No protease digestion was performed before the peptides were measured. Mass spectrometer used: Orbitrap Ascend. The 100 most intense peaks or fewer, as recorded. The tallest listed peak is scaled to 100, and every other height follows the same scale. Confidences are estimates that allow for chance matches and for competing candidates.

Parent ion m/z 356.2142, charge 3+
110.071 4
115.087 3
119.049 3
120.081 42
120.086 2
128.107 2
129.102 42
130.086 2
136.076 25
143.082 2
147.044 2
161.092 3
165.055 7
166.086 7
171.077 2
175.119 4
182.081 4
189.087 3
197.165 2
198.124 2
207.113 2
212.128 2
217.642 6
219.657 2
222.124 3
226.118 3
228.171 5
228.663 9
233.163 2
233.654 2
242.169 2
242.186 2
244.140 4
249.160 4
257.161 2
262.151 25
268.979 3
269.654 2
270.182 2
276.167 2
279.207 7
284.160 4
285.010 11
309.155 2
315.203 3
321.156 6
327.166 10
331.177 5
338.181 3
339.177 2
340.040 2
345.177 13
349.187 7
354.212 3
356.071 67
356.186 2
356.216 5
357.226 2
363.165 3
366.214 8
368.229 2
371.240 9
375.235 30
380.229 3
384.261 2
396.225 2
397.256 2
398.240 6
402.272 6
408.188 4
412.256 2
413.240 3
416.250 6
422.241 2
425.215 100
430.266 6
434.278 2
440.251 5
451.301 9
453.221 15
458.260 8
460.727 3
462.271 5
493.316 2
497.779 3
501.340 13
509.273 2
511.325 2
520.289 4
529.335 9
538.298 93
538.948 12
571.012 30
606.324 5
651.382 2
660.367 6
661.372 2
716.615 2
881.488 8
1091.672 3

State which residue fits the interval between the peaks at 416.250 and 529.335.
The gap amounts to 113.085; the matching residue is leucine or isoleucine (L/I) at residue mass 113.084.

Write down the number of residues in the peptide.
9 residues.

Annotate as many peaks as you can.
182.081: y1, 338.181: y2, 425.215: y3, 538.298: y4, 269.654: y4^2, 651.382: y5, 228.171: b2, 315.203: b3, 416.250: b4, 529.335: b5, 321.156: y2-NH3, 408.188: y3-NH3, 520.289: y4-H2O, 398.240: b4-H2O, 511.325: b5-H2O, 434.278: b8-H2O^2, 501.340: a5, 356.216: precursor^3, 357.226: int(ISR), 430.266: int(KSTI), 136.076: imm Y

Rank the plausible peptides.
VKSTIISRY, 99%
Further peaks fit a co-eluting peptide: GKYIPKQSF/3 at m/z 356.54, with 166.086: y1, 349.187: b3, 462.271: b4, 509.273: y4, 606.324: y5